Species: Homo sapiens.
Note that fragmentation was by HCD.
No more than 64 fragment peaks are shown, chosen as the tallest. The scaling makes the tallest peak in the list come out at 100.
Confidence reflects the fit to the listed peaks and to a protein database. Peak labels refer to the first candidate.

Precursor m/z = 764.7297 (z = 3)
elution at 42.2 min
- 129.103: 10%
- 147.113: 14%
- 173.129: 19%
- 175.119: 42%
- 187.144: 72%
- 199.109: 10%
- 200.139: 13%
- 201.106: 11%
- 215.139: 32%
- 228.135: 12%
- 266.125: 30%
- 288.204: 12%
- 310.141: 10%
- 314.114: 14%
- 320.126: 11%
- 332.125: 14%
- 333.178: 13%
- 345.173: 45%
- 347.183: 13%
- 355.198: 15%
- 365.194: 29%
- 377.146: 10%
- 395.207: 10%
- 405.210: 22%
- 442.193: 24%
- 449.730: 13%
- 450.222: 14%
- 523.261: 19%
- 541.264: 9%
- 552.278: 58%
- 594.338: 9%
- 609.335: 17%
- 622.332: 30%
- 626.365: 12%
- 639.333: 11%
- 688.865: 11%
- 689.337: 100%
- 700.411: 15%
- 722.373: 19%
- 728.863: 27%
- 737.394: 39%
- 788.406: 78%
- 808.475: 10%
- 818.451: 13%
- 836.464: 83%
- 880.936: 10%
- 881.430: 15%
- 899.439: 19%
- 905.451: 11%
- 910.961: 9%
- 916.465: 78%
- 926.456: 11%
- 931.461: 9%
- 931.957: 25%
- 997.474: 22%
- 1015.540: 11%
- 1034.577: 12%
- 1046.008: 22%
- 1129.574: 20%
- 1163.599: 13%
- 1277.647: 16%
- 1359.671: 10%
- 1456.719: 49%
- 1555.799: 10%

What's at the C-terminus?
Arginine [R].

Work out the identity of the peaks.
175.119 -> y1; 187.144 -> a2; 199.109 -> int(PT); 200.139 -> int(QV-28); 215.139 -> b2; 228.135 -> int(QV); 266.125 -> int(HQ); 345.173 -> y5^2; 355.198 -> b4-18; 365.194 -> int(VHQ); 395.207 -> int(TGVH); 405.210 -> y3; 442.193 -> int(PTEN); 449.730 -> y7-18^2; 450.222 -> y7-17^2; 541.264 -> int(PTENV); 552.278 -> y4; 609.335 -> b6; 639.333 -> b12^2; 688.865 -> b13^2; 689.337 -> y5; 728.863 -> y12^2; 737.394 -> b7; 788.406 -> y6; 818.451 -> b8-18; 836.464 -> b8; 899.439 -> y7-17; 910.961 -> y15^2; 916.465 -> y7; 1015.540 -> y8; 1129.574 -> y9; 1163.599 -> b11; 1277.647 -> b12; 1359.671 -> y11; 1456.719 -> y12; 1555.799 -> y13

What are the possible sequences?
TLTGVHQVPTENVQVHFTER [99%]

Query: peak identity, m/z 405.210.
m/z: 405.210 | Ion: y3 | Description: the last 3 residues (TER), charge 1+

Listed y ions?
y1, y3, y4, y5, y6, y7, y8, y9, y11, y12, y13 and y15.